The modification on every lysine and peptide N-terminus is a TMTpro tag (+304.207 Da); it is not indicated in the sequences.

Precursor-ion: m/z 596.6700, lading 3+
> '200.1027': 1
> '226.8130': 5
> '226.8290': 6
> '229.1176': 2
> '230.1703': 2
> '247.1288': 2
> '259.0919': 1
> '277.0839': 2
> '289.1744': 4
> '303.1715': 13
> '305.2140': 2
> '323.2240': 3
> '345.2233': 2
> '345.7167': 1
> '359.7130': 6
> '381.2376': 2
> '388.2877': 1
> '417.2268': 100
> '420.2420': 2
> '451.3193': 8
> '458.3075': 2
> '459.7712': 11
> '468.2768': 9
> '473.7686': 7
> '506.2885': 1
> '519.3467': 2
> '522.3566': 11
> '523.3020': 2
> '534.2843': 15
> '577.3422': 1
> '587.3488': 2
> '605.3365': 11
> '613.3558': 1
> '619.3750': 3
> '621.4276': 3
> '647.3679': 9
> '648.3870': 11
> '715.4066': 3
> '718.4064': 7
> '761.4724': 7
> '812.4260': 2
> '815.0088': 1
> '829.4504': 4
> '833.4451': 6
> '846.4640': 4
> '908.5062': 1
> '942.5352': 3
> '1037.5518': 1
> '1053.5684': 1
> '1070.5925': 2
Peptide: DNIAQLNQEIAVR (very strong)
Monoisotopic mass: 1786.9862 Da
Share of listed intensity explained: 21%
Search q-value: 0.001
Identified fragments:
> '200.1027': 1 unknown
> '226.8130': 5 unknown
> '226.8290': 6 unknown
> '229.1176': 2 unknown
> '230.1703': 2 unknown
> '247.1288': 2 unknown
> '259.0919': 1 unknown
> '277.0839': 2 unknown
> '289.1744': 4 unknown
> '303.1715': 13 unknown
> '305.2140': 2 intact tag
> '323.2240': 3 unknown
> '345.2233': 2 y3
> '345.7167': 1 unknown
> '359.7130': 6 unknown
> '381.2376': 2 unknown
> '388.2877': 1 unknown
> '417.2268': 100 unknown
> '420.2420': 2 b1
> '451.3193': 8 unknown
> '458.3075': 2 y4
> '459.7712': 11 unknown
> '468.2768': 9 unknown
> '473.7686': 7 unknown
> '506.2885': 1 a2
> '519.3467': 2 unknown
> '522.3566': 11 unknown
> '523.3020': 2 unknown
> '534.2843': 15 b2
> '577.3422': 1 unknown
> '587.3488': 2 y5
> '605.3365': 11 unknown
> '613.3558': 1 unknown
> '619.3750': 3 a3
> '621.4276': 3 unknown
> '647.3679': 9 b3
> '648.3870': 11 unknown
> '715.4066': 3 y6
> '718.4064': 7 b4
> '761.4724': 7 unknown
> '812.4260': 2 y7-NH3
> '815.0088': 1 unknown
> '829.4504': 4 y7
> '833.4451': 6 unknown
> '846.4640': 4 b5
> '908.5062': 1 unknown
> '942.5352': 3 y8
> '1037.5518': 1 unknown
> '1053.5684': 1 y9-NH3
> '1070.5925': 2 y9
Likely co-fragmented peptide: TLELM[Oxidation]EEVAK [z=3] - 451.3193 is y1, 519.3467 is b2, 522.3566 is y2, 621.4276 is y3, 648.3870 is b3, 761.4724 is b4, 908.5062 is b5, 1037.5518 is b6

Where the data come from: The digesting enzyme was trypsin. Acquisition was done on Orbitrap Fusion Lumos.